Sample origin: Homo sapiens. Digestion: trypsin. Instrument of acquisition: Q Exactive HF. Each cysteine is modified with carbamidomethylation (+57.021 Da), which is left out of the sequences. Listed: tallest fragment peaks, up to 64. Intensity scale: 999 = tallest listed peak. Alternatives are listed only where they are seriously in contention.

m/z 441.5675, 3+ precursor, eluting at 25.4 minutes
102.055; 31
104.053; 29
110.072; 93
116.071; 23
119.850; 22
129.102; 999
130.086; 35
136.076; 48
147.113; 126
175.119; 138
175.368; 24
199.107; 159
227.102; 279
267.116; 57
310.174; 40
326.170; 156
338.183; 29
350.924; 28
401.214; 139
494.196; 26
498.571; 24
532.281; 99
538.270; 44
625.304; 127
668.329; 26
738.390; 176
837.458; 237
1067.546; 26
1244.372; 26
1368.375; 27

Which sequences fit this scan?
MKPEVLSHPER, probability 99%

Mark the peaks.
102.055 is imm(E), 104.053 is imm(M), 110.072 is imm(H), 175.119 is y1, 326.170 is internal PEV, 338.183 is internal LSH, 401.214 is y3, 532.281 is y9 2+, 538.270 is y4, 625.304 is y5, 738.390 is y6, 837.458 is y7